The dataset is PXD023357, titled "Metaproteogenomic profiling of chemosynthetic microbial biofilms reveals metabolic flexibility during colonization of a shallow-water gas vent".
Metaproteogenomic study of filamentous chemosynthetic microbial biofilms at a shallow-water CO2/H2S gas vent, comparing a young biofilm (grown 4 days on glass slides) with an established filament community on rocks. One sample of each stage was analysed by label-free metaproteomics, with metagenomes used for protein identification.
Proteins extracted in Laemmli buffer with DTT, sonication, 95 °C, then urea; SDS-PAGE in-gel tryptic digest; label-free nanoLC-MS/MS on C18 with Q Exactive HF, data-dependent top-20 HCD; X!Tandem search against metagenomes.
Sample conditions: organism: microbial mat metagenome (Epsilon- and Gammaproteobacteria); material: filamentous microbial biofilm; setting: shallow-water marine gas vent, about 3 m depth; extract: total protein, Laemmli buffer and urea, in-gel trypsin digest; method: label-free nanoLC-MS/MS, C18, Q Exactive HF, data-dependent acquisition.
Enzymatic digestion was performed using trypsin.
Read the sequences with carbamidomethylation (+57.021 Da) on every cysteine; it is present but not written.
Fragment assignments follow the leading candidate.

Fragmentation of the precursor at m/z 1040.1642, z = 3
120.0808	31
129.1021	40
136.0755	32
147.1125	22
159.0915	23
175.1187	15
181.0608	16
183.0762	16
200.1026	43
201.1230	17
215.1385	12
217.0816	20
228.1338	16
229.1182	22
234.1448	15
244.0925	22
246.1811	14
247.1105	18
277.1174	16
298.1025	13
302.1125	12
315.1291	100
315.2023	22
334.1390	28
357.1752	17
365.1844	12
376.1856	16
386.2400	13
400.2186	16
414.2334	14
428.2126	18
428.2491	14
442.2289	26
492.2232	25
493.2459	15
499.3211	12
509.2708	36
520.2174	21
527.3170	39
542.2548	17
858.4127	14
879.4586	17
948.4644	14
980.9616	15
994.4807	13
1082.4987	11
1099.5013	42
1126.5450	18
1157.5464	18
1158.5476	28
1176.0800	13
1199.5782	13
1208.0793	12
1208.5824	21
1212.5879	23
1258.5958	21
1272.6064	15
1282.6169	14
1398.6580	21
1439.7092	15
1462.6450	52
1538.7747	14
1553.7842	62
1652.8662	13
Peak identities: y1 +K 147.1125, y3 +AM[+15.9949] 365.1844, y4 +Q 493.2459, y7 +HLD 858.4127, y9 +SH 1082.4987, y11 +SL 1282.6169, y20^2 1158.5476, y21^2 +V 1208.0793, y22^2 +E 1272.6064, b2 +AQ 200.1026, b3 +D 315.1291, b4 +L 428.2126, y1-H2O 129.1021, y2-NH3 277.1174, y20-CH4SO^2 1126.5450, y21-CH4SO^2 1176.0800, b2-NH3 183.0762, b3-NH3 298.1025, a4 400.2186, int QDL 357.1752, int DLF 376.1856, Imm-F 120.0808, Imm-Y 136.0755, y21^2 isotope 1208.5824
Assignment: AQDLFEVENLYSLENASLSHHLDQAM[+15.9949]K
Estimated probability: 99%
PTMs: oxidation on M26; Molecular formula: C135H208N36O47S; Calculated mass: 3117.4713 Da; Mass error: -0.2 ppm; Intensity explained: 40%; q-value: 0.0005; Order taken from the database: A1-Q2, E8-A16, S17-L18, S19-H20, H21-D23, A25-M26